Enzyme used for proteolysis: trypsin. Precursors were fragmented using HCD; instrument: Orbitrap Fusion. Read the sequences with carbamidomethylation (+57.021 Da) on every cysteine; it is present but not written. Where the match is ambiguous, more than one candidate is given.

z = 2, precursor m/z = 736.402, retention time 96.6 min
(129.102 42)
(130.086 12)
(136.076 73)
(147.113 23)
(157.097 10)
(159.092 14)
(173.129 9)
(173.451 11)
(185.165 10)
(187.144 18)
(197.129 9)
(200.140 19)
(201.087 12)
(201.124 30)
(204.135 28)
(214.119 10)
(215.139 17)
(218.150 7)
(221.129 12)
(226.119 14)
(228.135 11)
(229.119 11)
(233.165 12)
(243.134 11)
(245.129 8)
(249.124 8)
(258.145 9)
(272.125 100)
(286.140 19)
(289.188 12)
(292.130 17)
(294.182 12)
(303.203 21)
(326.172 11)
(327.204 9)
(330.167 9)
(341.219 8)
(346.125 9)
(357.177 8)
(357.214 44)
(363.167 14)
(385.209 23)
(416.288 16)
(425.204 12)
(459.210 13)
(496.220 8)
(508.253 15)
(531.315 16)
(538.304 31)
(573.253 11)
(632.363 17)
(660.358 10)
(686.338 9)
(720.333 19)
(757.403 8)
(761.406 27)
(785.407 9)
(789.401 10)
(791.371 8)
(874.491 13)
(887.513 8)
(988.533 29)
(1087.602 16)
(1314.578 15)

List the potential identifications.
VGDIVNIETDLVGK
Confidence: 99%
Other contenders: nothing close

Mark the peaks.
272.125,b3
357.214,a4
129.102,a2
988.533,y9
204.135,y2
761.406,y7
385.209,b4
147.113,y1
303.203,y3
286.140,GDI internal
632.363,y6
1087.602,y10
531.315,y5
416.288,y4
459.210,IETD internal
874.491,y8
130.086,y1-NH3
157.097,b2
330.167,TDL internal
327.204,IVN internal
346.125,ETD internal
357.177,NIE internal
Probably co-isolated: GAYAIYKDSGFTFEELEAAK, 3+, precursor 737.36. Ions: y2 218.150, y3 289.188, b3 292.130, b4 363.167, y6 660.358, y7 789.401